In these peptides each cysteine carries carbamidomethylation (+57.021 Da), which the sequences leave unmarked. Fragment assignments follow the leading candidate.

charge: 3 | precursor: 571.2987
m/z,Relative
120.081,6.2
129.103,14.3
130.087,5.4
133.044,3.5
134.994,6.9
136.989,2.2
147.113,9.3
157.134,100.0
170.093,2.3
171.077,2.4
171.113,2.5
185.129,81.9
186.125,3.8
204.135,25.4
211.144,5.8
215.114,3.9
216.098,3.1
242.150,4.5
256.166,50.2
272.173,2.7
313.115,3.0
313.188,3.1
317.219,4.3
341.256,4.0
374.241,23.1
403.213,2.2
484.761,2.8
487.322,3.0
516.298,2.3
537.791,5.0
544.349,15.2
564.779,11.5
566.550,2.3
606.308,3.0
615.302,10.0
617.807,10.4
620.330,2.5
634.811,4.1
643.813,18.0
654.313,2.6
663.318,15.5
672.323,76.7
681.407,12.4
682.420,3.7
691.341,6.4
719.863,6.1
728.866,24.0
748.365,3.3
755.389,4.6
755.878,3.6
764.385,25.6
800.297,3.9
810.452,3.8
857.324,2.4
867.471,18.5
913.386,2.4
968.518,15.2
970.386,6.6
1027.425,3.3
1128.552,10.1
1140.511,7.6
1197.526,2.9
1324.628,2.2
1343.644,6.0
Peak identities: 147.113 [y1]; 204.135 [y2]; 317.219 [y3]; 374.241 [y4]; 487.322 [y5]; 544.349 [y6]; 681.407 [y7]; 810.452 [y8]; 867.471 [y9]; 968.518 [y10]; 484.761 [y10++]; 1128.552 [y11]; 564.779 [y11++]; 615.302 [y12++]; 643.813 [y13++]; 1343.644 [y14]; 672.323 [y14++]; 728.866 [y15++]; 764.385 [y16++]; 185.129 [b2]; 256.166 [b3]; 129.103 [y1-H2O]; 130.087 [y1-NH3]; 186.125 [y2-H2O]; 634.811 [y13-H2O++]; 663.318 [y14-H2O++]; 719.863 [y15-H2O++]; 755.878 [y16-NH3++]; 157.134 [a2]; 171.113 [internal LG]; 216.098 [internal GGT]; 242.150 [internal ALG]; 133.044 [immonium C(cam)]
Assignment: ALALGGTCTGEHGIGLGK (0.99)
Elemental formula: C72H122N22O24S; Monoisotopic mass: 1710.8723 Da; Error: +1.1 ppm; Bonds covered: 16 of 17; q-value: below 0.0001; Protein match: Probable D-lactate dehydrogenase, mitochondrial (Ldhd, Q7TNG8); Protein positions: 432-449; Organism: Mus musculus

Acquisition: The sample is from Mus musculus. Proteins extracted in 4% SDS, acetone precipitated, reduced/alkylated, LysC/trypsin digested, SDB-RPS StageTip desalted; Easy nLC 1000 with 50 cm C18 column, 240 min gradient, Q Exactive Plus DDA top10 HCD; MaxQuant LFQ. Sample details: material: primary hepatocytes; genotype: liver-specific Cluh knockout. The protein sample was treated with trypsin for digestion. Precursor fragmentation: HCD.